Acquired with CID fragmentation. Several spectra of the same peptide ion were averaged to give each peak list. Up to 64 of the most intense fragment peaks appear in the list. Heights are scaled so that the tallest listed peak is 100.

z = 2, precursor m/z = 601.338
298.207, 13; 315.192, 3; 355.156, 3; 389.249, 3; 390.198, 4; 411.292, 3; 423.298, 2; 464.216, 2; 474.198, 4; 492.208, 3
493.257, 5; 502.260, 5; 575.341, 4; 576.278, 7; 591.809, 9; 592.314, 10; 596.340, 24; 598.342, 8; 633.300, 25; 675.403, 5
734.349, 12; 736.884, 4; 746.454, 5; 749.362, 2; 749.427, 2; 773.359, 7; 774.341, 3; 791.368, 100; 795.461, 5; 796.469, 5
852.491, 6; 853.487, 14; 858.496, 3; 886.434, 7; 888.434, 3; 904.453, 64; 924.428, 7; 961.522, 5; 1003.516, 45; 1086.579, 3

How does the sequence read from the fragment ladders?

The 2+ precursor at m/z 601.338 corresponds to a neutral mass of 1200.661 Da.

y series, reading in from the C-terminus, initial value water plus a proton (19.018):
y(n) 390.198: +371.180 = residues not identified by this step
y(n) 576.278: +186.080 = W
y(n) 633.300: +57.022 = G
y(n) 734.349: +101.049 = T
y(n) 791.368: +57.019 = G
y(n) 904.453: +113.085 = L/I
y(n) 1003.516: +99.063 = V
Subtract the last y ion from the whole peptide (MH+): 198.15 = a gap consistent with V + V

From a start of one proton (1.007), the b ions read from the N-terminal end:
b(n) 298.207: +297.200 = residues not identified by this step
b(n) 411.292: +113.085 = L/I

Combined: <gap 198.15>VLGTGW<gap 371.180>. These steps give only the mass of each gap. Read L as L or I.

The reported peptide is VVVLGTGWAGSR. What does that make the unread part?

Gap 198.15 -> VV (198.137)
Gap 371.180 -> AGSR (371.192)
Total: 1200.662 Da calculated, 1200.661 Da from the precursor.

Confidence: 99%
Annotation:
298.207 b3
390.198 y4
411.292 b4
493.257 y10-H2O(2+)
502.260 y10(2+)
576.278 y5
592.314 parent-H2O(2+)
633.300 y6
734.349 y7
773.359 y8-H2O
774.341 y8-NH3
791.368 y8
886.434 y9-H2O
904.453 y9
1003.516 y10